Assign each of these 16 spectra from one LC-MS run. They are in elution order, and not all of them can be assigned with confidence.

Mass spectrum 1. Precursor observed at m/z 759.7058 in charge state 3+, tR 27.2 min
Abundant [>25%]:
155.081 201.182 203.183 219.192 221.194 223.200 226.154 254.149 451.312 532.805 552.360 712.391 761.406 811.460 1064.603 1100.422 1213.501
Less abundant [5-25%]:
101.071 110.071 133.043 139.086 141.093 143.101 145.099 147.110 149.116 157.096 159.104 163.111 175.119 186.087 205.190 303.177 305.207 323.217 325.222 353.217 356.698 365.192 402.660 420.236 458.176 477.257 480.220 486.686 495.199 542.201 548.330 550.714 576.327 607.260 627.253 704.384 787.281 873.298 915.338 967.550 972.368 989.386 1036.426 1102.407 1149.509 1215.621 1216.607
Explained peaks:
m/z 451.312: y1 +K(+304.21)
m/z 552.360: y2 +T
m/z 712.391: y3 +C(+57.02)
m/z 356.698: y3(2+)
m/z 811.460: y4 +V
m/z 967.550: y6 +GV
m/z 1064.603: y7 +P
m/z 532.805: y7(2+)
m/z 365.192: b3 +VQH
m/z 480.220: b4 +D
m/z 627.253: b5 +M(+15.99)
m/z 787.281: b6 +C(+57.02)
m/z 915.338: b7 +Q
m/z 458.176: b7(2+)
m/z 972.368: b8 +G
m/z 486.686: b8(2+)
m/z 1100.422: b9 +Q
m/z 550.714: b9(2+)
m/z 1213.501: b10 +L
m/z 607.260: b10(2+)
m/z 1036.426: b9-64
m/z 542.201: b9-17(2+)
m/z 1149.509: b10-64
m/z 155.081: int. PG
m/z 157.096: int. GV
m/z 186.087: int. QG
m/z 254.149: int. PGV
m/z 353.217: int. PGVV
m/z 101.071: immonium Q
m/z 110.071: immonium H
m/z 133.043: immonium C(cam)
Candidate sequences:
1) VQHDM(+15.99)C(+57.02)QGQLPGVVC(+57.02)TK(+304.21) | 0.99

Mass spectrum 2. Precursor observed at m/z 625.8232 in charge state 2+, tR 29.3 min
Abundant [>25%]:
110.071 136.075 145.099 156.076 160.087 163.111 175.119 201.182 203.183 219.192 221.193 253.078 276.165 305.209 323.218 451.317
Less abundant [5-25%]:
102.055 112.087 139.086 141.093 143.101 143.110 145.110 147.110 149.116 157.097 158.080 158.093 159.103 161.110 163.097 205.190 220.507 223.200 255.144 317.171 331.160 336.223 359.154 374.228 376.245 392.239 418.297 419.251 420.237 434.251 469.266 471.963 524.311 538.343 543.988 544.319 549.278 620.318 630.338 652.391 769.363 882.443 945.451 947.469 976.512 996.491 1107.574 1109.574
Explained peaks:
m/z 156.076: y1 +H
m/z 255.144: y2 +V
m/z 434.251: b1 +(+304.21)-E
m/z 549.278: b2 +D
m/z 769.363: b4 +YG
m/z 882.443: b5 +I
m/z 996.491: b6 +N
m/z 102.055: immonium E
m/z 110.071: immonium H
m/z 136.075: immonium Y
m/z 305.209: intact tag
Candidate sequences:
1) (+304.21)-EDYGINVH | 0.99

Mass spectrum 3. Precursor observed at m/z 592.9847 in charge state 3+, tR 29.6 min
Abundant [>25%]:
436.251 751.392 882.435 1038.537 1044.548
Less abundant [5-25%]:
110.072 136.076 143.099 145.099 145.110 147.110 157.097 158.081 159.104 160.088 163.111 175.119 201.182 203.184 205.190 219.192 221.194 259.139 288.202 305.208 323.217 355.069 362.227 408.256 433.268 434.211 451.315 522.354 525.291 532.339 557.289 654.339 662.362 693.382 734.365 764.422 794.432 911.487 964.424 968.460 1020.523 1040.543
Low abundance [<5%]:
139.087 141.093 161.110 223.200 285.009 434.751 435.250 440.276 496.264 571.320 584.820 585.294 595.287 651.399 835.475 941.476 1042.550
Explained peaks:
m/z 451.315: y1 +K(+304.21)
m/z 522.354: y2 +A
m/z 651.399: y3 +E
m/z 835.475: y5 +PS
m/z 433.268: b1 +(+304.21)-Q
m/z 532.339: b2 +V
m/z 794.432: b4 +FD
m/z 941.476: b5 +M(+15.99)
m/z 1038.537: b6 +P
m/z 1020.523: b6-18
m/z 571.320: prec-64(3+)
Candidate sequences:
1) (+304.21)-QVFDM(+15.99)PSEAK(+304.21) isolated at M+1 | 0.98

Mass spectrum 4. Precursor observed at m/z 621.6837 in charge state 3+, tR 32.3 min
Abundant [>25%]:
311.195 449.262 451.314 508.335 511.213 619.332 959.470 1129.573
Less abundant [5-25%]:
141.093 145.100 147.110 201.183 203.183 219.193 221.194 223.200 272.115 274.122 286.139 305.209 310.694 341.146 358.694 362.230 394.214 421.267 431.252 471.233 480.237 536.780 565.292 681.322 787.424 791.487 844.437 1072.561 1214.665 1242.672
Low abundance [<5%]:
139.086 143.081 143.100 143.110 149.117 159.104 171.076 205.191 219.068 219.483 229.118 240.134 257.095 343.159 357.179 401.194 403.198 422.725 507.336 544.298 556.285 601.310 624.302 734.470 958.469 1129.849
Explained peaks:
m/z 451.314: y1 +K(+304.21)
m/z 508.335: y2 +G
m/z 311.195: y3(2+) +P(+15.99)
m/z 734.470: y4 +L
m/z 791.487: y5 +G
m/z 362.230: b1 +(+304.21)-G
m/z 449.262: b2 +S
m/z 619.332: b4 +P(+15.99)G
m/z 787.424: b6 +PA
m/z 844.437: b7 +G
m/z 959.470: b8 +D
m/z 1072.561: b9 +L
m/z 1129.573: b10 +G
m/z 1242.672: b11 +L
m/z 431.252: b2-18
m/z 544.298: b3-18
m/z 601.310: b4-18
m/z 421.267: a2
m/z 1214.665: a11
m/z 143.081: int. P(+15.99)G-28
m/z 171.076: int. P(+15.99)G
m/z 229.118: int. DL
m/z 286.139: int. GDL
m/z 341.146: int. PAGD
m/z 343.159: int. GDLG
m/z 511.213: int. P(+15.99)GPAGD
m/z 305.209: intact tag
Candidate sequences:
1) (+304.21)-GSP(+15.99)GPAGDLGLP(+15.99)GK(+304.21) | 0.75

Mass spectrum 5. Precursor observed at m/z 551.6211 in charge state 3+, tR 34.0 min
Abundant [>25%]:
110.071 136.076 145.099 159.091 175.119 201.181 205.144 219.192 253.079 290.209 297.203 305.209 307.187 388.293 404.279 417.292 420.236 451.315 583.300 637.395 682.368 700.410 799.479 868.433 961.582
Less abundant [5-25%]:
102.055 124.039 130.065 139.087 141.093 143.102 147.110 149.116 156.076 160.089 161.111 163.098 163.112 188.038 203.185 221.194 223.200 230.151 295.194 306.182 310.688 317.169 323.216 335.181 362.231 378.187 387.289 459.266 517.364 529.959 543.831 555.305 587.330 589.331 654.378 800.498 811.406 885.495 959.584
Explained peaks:
m/z 451.315: y1 +K(+304.21)
m/z 637.395: y2 +W
m/z 420.236: b1 +(+304.21)-D
m/z 583.300: b2 +Y
m/z 682.368: b3 +V
m/z 811.406: b4 +E
m/z 868.433: b5 +G
m/z 310.688: y2-17(2+)
m/z 555.305: a2
m/z 654.378: a3
m/z 529.959: prec-64(3+)
m/z 102.055: immonium E
m/z 136.076: immonium Y
m/z 159.091: immonium W
m/z 305.209: intact tag
Candidate sequences:
1) (+304.21)-DYVEGM(+15.99)WK(+304.21) isolated at M+1 | 0.99

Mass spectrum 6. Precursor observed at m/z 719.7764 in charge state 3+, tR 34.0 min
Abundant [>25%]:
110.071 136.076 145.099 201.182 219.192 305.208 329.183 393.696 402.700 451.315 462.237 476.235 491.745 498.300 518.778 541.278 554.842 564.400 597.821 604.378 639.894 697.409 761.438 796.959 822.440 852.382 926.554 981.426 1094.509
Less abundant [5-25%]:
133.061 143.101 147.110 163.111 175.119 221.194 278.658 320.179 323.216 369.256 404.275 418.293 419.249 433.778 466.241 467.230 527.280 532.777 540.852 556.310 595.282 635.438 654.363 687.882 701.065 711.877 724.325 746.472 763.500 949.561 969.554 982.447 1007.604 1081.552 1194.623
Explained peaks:
m/z 451.315: y1 +K(+304.21)
m/z 564.400: y2 +L
m/z 635.438: y3 +A
m/z 763.500: y4 +Q
m/z 949.561: y6 +AD
m/z 369.256: b1(2+) +(+304.21)-K(+304.21)
m/z 433.778: b2(2+) +E
m/z 498.300: b3(2+) +E
m/z 554.842: b4(2+) +L
m/z 604.378: b5(2+) +V
m/z 639.894: b6(2+) +A
m/z 697.409: b7(2+) +D
m/z 761.438: b8(2+) +Q
m/z 796.959: b9(2+) +A
m/z 746.472: y4-17
Candidate sequences:
1) (+304.21)-K(+304.21)EELVADQALK(+304.21) isolated at M+1 | 0.99

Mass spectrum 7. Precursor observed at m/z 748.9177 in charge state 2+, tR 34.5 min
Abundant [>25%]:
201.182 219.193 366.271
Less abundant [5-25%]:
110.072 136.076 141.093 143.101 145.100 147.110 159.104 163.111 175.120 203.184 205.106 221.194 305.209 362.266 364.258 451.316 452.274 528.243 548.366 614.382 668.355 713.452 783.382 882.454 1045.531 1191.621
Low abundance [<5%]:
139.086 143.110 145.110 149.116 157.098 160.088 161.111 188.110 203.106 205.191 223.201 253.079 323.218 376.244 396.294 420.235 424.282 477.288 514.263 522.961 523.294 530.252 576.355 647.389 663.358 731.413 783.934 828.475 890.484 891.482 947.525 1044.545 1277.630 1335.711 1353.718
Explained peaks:
m/z 451.316: y1 +K(+304.21)
m/z 614.382: y2 +Y
m/z 713.452: y3 +V
m/z 828.475: y4 +D
m/z 1044.545: y6 +TD
m/z 452.274: b1 +(+304.21)-F
m/z 668.355: b3 +TD
m/z 783.382: b4 +D
m/z 882.454: b5 +V
m/z 1045.531: b6 +Y
m/z 514.263: y6-17(2+)
m/z 424.282: a1
m/z 136.076: immonium Y
Candidate sequences:
1) (+304.21)-FTDDVYK(+304.21) isolated at M+1 | 0.95

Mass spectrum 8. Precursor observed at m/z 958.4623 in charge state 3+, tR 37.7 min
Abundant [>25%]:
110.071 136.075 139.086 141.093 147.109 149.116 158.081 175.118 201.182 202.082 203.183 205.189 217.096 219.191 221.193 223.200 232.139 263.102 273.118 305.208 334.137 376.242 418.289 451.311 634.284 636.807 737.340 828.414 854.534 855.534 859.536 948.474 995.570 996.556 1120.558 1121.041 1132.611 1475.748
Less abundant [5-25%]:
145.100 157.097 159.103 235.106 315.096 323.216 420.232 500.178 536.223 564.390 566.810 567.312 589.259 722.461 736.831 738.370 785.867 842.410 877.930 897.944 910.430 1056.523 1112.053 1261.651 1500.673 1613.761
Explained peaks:
m/z 451.311: y1 +K(+304.21)
m/z 564.390: y2 +L
m/z 722.461: y4 +SA
m/z 995.570: y7 +GSE
m/z 1132.611: y8 +H
m/z 566.810: y8(2+)
m/z 1261.651: y9 +E
m/z 1475.748: y11 +DV
m/z 738.370: y11(2+)
m/z 897.944: y14(2+) +GYV
m/z 948.474: y15(2+) +T
m/z 1056.523: y17(2+) +TD
m/z 1120.558: y19(2+) +GA
m/z 263.102: b2 +FD
m/z 334.137: b3 +A
m/z 634.284: b6 +SNV
m/z 1112.053: y19-17(2+)
m/z 235.106: a2
m/z 273.118: int. ASN
m/z 110.071: immonium H
m/z 136.075: immonium Y
m/z 305.208: intact tag
m/z 567.312: y8(2+) isotope
Candidate sequences:
1) FDASNVGATDTGYVDVEHGSESALK(+304.21) | 0.90

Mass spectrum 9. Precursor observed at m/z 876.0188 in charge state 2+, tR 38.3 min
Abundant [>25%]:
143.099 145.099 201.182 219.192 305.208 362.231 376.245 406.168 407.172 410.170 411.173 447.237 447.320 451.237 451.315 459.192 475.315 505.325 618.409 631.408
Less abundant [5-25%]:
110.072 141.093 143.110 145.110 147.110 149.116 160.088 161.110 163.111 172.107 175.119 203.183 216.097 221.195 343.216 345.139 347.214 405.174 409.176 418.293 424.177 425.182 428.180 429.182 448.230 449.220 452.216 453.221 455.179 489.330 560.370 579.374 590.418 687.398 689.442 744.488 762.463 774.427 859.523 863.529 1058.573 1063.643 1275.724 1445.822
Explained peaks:
m/z 451.315: y1 +K(+304.21)
m/z 579.374: y2 +Q
m/z 863.529: y5 +GNL
m/z 1063.643: y7 +SI
m/z 1275.724: y9 +PD
m/z 362.231: b1 +(+304.21)-G
m/z 475.315: b2 +L
m/z 687.398: b4 +PD
m/z 774.427: b5 +S
m/z 1058.573: b8 +IGN
m/z 447.320: a2
Candidate sequences:
1) (+304.21)-GLPDSIGNLQK(+304.21) isolated at M+1 | 0.99

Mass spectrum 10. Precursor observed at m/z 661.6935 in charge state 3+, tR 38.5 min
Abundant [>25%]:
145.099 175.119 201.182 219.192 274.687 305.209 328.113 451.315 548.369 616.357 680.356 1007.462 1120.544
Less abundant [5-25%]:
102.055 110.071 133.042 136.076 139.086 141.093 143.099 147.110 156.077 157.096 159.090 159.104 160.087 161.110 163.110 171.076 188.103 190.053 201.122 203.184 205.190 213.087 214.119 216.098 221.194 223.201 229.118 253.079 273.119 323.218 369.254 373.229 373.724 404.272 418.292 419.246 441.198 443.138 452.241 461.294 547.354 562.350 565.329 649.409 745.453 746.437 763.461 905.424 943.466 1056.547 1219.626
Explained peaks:
m/z 451.315: y1 +K(+304.21)
m/z 548.369: y2 +P
m/z 274.687: y2(2+)
m/z 649.409: y3 +T
m/z 763.461: y4 +N
m/z 452.241: b1 +(+304.21)-M(+15.99)
m/z 565.329: b2 +L
m/z 680.356: b3 +D
m/z 1007.462: b6 +PDD
m/z 1120.544: b7 +L
m/z 745.453: y4-18
m/z 746.437: y4-17
m/z 373.229: y4-18(2+)
m/z 616.357: b3-64
m/z 943.466: b6-64
m/z 1056.547: b7-64
m/z 188.103: int. NT-28
m/z 201.122: int. LD-28
m/z 213.087: int. DP
m/z 214.119: int. VN
m/z 216.098: int. NT
m/z 229.118: int. LD
m/z 328.113: int. DPD
m/z 441.198: int. LDPD
m/z 443.138: int. DPDD
m/z 305.209: intact tag
Candidate sequences:
1) (+304.21)-M(+15.99)LDPDDLVNTPK(+304.21) isolated at M+1 | 0.99

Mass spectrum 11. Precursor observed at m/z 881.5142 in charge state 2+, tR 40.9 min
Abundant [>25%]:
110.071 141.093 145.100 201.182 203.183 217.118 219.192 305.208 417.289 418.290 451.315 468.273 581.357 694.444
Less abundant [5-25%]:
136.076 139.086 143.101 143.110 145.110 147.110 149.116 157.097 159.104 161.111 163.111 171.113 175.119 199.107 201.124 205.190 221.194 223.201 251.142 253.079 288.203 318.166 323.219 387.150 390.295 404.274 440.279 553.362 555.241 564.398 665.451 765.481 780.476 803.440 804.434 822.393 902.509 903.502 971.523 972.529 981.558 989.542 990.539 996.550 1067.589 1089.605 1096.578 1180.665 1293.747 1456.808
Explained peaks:
m/z 451.315: y1 +K(+304.21)
m/z 564.398: y2 +I
m/z 665.451: y3 +T
m/z 780.476: y4 +D
m/z 996.550: y6 +TD
m/z 1067.589: y7 +A
m/z 1180.665: y8 +L
m/z 1293.747: y9 +I
m/z 468.273: b1 +(+304.21)-Y
m/z 581.357: b2 +I
m/z 694.444: b3 +L
m/z 765.481: b4 +A
m/z 981.558: b6 +TD
m/z 1096.578: b7 +D
m/z 440.279: a1
m/z 553.362: a2
m/z 136.076: immonium Y
Candidate sequences:
1) (+304.21)-YILATDDTIK(+304.21) isolated at M+1 | 0.99

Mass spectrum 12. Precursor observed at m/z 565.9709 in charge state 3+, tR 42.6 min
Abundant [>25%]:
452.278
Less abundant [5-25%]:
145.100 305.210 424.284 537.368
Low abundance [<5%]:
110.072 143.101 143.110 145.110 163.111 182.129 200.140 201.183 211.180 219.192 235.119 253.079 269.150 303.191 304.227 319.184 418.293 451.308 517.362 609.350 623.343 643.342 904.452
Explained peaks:
m/z 418.293: b1 +(+304.21)-I
m/z 517.362: b2 +V
m/z 623.343: b8(2+)
m/z 110.072: immonium H
Candidate sequences:
1) (+304.21)-IVLEDHPHFADV | 0.50

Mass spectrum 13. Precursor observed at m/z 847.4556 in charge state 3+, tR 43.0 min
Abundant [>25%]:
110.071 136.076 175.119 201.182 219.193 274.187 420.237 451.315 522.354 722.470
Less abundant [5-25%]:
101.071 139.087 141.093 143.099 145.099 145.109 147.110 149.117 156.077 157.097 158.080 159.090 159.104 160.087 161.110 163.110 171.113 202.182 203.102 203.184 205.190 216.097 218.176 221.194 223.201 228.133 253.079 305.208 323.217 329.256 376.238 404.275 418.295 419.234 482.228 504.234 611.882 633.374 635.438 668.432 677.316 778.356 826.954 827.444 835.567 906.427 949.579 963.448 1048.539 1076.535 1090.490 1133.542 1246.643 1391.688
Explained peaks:
m/z 451.315: y1 +K(+304.21)
m/z 522.354: y2 +A
m/z 635.438: y3 +L
m/z 722.470: y4 +S
m/z 835.567: y5 +I
m/z 420.237: b1 +(+304.21)-D
m/z 677.316: b3 +PC(+57.02)
m/z 778.356: b4 +T
m/z 906.427: b5 +Q
m/z 963.448: b6 +G
m/z 1076.535: b7 +I
m/z 1133.542: b8 +G
m/z 1246.643: b9 +L
m/z 1048.539: a7
m/z 228.133: int. GIG
m/z 101.071: immonium Q
Candidate sequences:
1) (+304.21)-DPC(+57.02)TQGIGLENTNISLAK(+304.21) isolated at M+1 | 0.50
2) (+304.21)-DPC(+57.02)TQGIGLEN(+0.98)TNISLAK(+304.21) | 0.35
3) (+304.21)-DPC(+57.02)TQGIGLENTN(+0.98)ISLAK(+304.21) | 0.10
The extra dalton could be deamidation or an isotope peak.

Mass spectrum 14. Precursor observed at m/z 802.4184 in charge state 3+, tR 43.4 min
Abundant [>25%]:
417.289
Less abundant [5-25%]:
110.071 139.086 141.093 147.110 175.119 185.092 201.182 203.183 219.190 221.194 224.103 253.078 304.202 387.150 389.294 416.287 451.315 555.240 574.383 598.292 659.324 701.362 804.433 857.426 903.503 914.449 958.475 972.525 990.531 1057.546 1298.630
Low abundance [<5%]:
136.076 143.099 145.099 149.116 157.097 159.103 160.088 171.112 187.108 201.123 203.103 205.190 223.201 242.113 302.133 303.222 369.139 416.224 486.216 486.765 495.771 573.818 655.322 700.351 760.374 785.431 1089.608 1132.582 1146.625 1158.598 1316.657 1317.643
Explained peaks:
m/z 203.103: y2 +PS
m/z 416.224: y4 +GR
m/z 659.324: y6 +GW
m/z 760.374: y7 +T
m/z 857.426: y8 +P
m/z 958.475: y9 +T
m/z 1057.546: y10 +V
m/z 1158.598: y11 +T
m/z 1316.657: y13 +GT
m/z 804.433: b5
m/z 903.503: b6 +V
m/z 990.531: b7 +S
m/z 1089.608: b8 +V
m/z 1146.625: b9 +G
m/z 185.092: y2-18
m/z 1298.630: y13-18
m/z 972.525: b7-18
m/z 574.383: a3
m/z 302.133: int. SDV
m/z 387.150: int. PSSD
m/z 486.216: int. PSSDV
Candidate sequences:
1) (+304.21)-LPSSDVSVGTTVTPTGWGRPS | 0.99

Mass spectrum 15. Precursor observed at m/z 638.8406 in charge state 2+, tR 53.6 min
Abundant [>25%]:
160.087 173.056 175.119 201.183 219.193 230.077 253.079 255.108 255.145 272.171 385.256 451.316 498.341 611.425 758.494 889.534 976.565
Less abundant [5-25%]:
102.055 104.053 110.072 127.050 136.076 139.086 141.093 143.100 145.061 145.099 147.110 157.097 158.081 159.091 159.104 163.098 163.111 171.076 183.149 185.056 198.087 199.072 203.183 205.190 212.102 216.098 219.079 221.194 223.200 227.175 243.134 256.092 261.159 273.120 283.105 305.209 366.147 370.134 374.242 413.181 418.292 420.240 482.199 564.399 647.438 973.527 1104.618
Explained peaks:
m/z 175.119: y1 +R
m/z 272.171: y2 +P
m/z 385.256: y3 +L
m/z 498.341: y4 +L
m/z 611.425: y5 +I
m/z 758.494: y6 +F
m/z 889.534: y7 +M
m/z 976.565: y8 +S
m/z 1104.618: y10 +GA
m/z 173.056: b2 +GD
m/z 230.077: b3 +G
m/z 255.145: y2-17
m/z 283.105: b4-18
m/z 370.134: b5-18
m/z 145.061: a2
m/z 198.087: int. GAS-18
m/z 216.098: int. GAS
m/z 219.079: int. SM
m/z 227.175: int. IL
m/z 261.159: int. FI
m/z 366.147: int. SMF
m/z 374.242: int. FIL
m/z 104.053: immonium M
Candidate sequences:
1) GDGASMFILLPR | 0.99

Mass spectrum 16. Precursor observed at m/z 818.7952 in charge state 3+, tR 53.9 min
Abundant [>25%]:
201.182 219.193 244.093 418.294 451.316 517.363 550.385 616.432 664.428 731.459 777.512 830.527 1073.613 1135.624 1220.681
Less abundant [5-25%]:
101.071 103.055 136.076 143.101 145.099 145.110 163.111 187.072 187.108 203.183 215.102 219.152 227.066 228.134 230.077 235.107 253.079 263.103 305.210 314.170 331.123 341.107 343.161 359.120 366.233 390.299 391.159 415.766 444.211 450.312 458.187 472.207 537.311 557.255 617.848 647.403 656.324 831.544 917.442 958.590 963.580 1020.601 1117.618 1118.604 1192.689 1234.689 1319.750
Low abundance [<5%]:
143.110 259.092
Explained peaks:
m/z 451.316: y1 +K(+304.21)
m/z 550.385: y2 +V
m/z 664.428: y3 +N
m/z 777.512: y4 +I
m/z 963.580: y6 +GE
m/z 1020.601: y7 +G
m/z 1135.624: y8 +N(+0.98)
m/z 1234.689: y9 +V
m/z 617.848: y9(2+)
m/z 418.294: b1 +(+304.21)-I
m/z 517.363: b2 +V
m/z 616.432: b3 +V
m/z 731.459: b4 +D
m/z 830.527: b5 +V
m/z 958.590: b6 +Q
m/z 1073.613: b7 +D
m/z 1220.681: b8 +F
m/z 1319.750: b9 +V
m/z 647.403: y3-17
m/z 1117.618: y8-18
m/z 1118.604: y8-17
m/z 390.299: a1
m/z 1192.689: a8
m/z 187.072: int. GE
m/z 187.108: int. VD-28
m/z 215.102: int. VD
m/z 228.134: int. VQ
m/z 230.077: int. N(+0.98)GG
m/z 235.107: int. DF-28
m/z 244.093: int. QD
m/z 263.103: int. DF
m/z 314.170: int. VVD
m/z 343.161: int. DVQ
m/z 359.120: int. N(+0.98)GGE
m/z 391.159: int. QDF
m/z 458.187: int. DVQD
m/z 101.071: immonium Q
m/z 305.210: intact tag
Candidate sequences:
1) (+304.21)-IVVDVQDFVN(+0.98)GGEINVK(+304.21) | 0.90

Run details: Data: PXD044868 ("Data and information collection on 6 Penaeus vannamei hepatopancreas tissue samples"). Sample: Penaeus vannamei. Sample conditions: material: hepatopancreas; treatment: white spot syndrome virus infection; time: 12 h post infection. Proteins were subjected to digestion with trypsin. Source instrument: Q Exactive HF.